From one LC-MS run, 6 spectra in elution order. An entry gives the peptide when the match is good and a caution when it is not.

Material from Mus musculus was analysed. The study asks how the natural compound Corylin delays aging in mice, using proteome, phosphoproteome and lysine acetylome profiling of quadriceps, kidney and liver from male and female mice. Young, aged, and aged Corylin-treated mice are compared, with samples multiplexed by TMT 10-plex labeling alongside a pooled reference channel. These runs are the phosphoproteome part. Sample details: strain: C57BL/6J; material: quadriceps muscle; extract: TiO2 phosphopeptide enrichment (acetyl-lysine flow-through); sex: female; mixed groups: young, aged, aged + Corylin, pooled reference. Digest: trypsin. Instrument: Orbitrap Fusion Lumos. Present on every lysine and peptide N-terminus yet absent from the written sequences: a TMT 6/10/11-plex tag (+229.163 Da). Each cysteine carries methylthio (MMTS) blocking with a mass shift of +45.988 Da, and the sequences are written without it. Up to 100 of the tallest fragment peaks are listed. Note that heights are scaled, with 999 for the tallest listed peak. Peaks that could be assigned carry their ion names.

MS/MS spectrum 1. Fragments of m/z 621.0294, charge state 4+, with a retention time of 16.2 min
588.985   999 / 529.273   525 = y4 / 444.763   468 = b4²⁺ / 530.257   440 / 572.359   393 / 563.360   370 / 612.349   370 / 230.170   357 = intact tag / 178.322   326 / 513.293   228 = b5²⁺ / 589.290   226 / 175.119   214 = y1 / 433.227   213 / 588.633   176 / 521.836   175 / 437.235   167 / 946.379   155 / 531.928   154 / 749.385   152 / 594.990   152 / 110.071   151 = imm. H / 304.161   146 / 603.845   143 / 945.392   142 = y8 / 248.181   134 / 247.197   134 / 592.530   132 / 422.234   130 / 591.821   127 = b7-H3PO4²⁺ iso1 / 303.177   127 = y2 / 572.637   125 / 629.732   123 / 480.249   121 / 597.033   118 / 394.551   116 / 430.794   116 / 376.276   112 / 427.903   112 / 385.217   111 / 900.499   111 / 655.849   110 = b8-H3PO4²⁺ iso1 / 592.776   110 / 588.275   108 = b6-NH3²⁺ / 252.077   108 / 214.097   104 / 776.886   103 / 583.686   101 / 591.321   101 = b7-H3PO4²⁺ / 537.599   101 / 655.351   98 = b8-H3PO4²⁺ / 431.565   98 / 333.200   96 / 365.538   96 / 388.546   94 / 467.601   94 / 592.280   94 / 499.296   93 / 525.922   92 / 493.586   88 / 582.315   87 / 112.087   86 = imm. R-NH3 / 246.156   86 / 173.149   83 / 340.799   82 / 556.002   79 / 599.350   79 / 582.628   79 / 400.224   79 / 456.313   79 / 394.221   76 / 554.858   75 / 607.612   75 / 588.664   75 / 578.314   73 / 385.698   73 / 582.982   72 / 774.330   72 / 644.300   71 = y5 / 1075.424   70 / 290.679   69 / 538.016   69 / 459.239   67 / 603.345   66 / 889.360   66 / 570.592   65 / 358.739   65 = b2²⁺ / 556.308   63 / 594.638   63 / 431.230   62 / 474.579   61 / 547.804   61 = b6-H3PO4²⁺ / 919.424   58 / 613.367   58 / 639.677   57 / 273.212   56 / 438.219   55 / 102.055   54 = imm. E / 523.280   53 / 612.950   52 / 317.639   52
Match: KEGDHS[Phospho]SQEGDEDPEQR
ID confidence: 0.90
Lower-ranked matches: KEGDHSS[Phospho]QEGDEDPEQR - 0.10
Modified residues: phosphorylation on S6; Matched intensity: 23%; Measured neutral mass: 2480.088 Da

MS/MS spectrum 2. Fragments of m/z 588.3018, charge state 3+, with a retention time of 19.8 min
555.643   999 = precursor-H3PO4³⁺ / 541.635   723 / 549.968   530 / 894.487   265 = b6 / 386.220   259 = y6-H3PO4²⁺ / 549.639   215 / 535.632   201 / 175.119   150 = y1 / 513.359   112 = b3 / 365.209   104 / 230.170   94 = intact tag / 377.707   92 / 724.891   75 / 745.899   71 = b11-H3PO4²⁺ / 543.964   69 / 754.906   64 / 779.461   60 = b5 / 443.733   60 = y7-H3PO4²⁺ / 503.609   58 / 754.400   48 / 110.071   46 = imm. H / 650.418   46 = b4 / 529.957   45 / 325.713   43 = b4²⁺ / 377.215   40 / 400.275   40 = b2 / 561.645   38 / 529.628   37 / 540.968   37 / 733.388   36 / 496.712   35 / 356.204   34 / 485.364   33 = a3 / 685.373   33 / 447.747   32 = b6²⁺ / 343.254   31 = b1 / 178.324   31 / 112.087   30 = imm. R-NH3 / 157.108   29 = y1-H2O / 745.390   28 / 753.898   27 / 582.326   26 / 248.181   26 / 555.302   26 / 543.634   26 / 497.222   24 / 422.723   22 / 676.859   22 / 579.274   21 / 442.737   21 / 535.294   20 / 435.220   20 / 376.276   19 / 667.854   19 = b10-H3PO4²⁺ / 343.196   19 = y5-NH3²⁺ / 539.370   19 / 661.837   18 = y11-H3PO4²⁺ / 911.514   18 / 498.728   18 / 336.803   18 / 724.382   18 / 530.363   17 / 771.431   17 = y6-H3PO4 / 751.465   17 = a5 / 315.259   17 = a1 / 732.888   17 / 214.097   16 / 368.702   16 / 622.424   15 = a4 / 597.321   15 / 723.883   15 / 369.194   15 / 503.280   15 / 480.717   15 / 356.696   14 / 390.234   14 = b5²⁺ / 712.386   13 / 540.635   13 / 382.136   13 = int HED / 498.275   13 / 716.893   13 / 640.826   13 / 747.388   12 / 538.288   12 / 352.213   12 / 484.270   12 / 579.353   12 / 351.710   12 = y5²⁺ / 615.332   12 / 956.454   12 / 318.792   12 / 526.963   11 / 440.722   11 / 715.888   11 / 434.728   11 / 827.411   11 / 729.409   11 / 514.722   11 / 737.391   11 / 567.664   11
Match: LGIHEDS[Phospho]TNRRR
ID confidence: 0.95
Lower-ranked matches: n/a
Modified residues: phosphorylation on S7; Matched intensity: 43%; Measured neutral mass: 1761.884 Da

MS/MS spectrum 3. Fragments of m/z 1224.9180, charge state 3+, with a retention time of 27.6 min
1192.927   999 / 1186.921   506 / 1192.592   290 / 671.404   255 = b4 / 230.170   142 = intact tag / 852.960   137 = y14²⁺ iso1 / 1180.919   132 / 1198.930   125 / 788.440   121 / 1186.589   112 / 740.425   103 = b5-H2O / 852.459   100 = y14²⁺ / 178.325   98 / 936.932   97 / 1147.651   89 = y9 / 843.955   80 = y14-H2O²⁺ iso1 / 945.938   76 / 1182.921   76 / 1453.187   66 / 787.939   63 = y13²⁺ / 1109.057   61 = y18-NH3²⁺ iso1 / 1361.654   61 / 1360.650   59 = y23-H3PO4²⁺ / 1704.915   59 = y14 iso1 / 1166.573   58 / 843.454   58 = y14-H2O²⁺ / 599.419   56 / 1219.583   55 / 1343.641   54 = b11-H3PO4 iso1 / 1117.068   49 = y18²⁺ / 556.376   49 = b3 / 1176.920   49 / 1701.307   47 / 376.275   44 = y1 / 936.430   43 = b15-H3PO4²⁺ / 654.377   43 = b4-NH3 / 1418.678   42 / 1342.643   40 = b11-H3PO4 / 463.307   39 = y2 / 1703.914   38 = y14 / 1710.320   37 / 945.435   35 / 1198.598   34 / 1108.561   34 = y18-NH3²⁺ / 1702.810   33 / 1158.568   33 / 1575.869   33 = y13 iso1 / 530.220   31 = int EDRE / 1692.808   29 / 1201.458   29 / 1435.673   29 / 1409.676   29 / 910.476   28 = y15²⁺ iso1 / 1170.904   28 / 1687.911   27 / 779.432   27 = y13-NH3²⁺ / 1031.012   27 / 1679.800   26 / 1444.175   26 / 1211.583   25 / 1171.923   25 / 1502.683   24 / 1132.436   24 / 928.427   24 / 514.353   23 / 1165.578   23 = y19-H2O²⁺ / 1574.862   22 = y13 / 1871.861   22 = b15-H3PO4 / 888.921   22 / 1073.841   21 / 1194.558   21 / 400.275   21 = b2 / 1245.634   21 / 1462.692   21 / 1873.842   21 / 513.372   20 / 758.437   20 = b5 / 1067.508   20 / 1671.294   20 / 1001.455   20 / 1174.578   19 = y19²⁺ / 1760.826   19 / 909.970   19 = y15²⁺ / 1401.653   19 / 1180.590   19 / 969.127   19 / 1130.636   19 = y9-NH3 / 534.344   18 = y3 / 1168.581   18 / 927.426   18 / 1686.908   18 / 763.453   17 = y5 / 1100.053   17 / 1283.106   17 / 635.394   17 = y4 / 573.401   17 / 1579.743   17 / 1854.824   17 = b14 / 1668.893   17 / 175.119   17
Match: GLRDSPS[Phospho]SSEDREEDEPSSRPVTSQTASK
ID confidence: 0.40
Lower-ranked matches: GLRDSPSS[Phospho]SEDREEDEPSSRPVTSQTASK - 0.25; GLRDSPSSS[Phospho]EDREEDEPSSRPVTSQTASK - 0.20; GLRDS[Phospho]PSSSEDREEDEPSSRPVTSQTASK - 0.10
Measured neutral mass: 3671.732 Da

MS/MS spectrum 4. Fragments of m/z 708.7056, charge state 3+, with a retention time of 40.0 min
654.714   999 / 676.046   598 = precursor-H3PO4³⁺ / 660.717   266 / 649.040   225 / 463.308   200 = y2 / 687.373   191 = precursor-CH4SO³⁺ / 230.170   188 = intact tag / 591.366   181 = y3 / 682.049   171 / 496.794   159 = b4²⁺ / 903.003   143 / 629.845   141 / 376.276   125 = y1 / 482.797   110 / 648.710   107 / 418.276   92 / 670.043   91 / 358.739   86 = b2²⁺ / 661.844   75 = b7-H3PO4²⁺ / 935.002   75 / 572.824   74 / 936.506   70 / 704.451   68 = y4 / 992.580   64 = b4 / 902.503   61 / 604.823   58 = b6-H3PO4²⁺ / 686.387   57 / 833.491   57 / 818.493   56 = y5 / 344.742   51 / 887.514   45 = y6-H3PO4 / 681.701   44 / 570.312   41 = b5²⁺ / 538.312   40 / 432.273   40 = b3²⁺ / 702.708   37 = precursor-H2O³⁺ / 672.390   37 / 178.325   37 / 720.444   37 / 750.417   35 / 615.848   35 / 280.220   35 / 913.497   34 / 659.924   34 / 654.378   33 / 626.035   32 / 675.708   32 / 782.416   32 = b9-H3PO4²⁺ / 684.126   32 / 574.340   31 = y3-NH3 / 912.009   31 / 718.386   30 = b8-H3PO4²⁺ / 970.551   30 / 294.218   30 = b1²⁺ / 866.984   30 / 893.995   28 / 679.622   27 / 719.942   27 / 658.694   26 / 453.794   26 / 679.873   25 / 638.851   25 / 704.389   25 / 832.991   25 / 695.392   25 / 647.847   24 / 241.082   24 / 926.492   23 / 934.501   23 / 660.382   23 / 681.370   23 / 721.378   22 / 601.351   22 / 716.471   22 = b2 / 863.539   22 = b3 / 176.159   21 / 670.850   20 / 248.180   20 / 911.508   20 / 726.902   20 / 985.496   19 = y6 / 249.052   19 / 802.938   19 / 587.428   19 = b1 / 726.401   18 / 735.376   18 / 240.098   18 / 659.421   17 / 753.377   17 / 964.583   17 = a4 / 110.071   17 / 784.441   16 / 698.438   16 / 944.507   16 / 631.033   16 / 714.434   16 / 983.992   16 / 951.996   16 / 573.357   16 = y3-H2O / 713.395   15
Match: KEFEM[Oxidation]S[Phospho]NLQSK
ID confidence: 0.99
Lower-ranked matches: n/a
Modified residues: oxidation on M5 and phosphorylation on S6; Matched intensity: 37%; Measured neutral mass: 2123.095 Da

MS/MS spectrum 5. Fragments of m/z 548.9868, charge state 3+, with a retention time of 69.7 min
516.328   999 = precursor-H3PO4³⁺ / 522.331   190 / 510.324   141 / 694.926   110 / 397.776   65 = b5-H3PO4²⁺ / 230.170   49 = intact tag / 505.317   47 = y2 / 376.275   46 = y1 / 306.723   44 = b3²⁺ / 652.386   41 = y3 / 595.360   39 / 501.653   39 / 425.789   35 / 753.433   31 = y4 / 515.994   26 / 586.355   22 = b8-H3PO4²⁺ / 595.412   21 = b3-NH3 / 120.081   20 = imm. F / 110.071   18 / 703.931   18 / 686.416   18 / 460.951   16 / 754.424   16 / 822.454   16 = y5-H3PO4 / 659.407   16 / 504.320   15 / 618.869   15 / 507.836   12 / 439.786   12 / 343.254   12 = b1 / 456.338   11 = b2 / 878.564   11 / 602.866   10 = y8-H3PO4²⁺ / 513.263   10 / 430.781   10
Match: ILRLS[Phospho]TFEK
ID confidence: 0.99
Lower-ranked matches: n/a
Modified residues: phosphorylation on S5; Matched intensity: 65%; Measured neutral mass: 1643.939 Da

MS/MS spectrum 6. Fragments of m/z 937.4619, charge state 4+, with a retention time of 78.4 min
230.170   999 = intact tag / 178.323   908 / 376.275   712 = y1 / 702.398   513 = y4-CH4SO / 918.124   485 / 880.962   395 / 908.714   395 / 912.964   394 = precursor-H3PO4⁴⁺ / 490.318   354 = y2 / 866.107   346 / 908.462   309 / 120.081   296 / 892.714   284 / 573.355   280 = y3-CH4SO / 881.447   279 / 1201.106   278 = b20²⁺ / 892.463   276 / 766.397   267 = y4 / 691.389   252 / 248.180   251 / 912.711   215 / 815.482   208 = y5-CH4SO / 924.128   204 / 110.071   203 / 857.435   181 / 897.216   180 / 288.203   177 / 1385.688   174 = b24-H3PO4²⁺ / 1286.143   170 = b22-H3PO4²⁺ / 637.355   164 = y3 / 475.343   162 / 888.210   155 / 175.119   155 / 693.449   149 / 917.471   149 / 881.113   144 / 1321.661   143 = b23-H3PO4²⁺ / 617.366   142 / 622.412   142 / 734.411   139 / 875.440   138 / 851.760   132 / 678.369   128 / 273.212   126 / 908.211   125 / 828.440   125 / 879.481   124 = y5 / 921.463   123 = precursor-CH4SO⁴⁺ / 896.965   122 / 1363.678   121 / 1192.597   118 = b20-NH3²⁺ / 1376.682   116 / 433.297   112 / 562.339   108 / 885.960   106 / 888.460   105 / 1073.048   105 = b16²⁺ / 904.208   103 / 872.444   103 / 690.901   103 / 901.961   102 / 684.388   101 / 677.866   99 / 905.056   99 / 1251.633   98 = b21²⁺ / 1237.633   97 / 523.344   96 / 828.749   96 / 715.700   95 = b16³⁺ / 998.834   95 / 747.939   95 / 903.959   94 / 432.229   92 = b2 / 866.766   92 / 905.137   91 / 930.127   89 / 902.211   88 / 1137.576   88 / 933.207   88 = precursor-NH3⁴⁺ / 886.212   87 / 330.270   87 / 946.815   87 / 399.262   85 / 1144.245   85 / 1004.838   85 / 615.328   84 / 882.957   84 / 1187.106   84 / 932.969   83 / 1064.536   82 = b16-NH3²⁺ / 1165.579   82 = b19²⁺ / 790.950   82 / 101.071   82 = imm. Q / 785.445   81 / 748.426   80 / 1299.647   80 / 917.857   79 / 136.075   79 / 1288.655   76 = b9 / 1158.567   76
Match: SDLSRELEEISERLEEAGGATS[Phospho]AQIEM[Oxidation]NK
ID confidence: 0.85
Lower-ranked matches: SDLSRELEEISERLEEAGGAT[Phospho]SAQIEM[Oxidation]NK - 0.15
Modified residues: phosphorylation on S22 and oxidation on M27; Matched intensity: 33%; Measured neutral mass: 3745.818 Da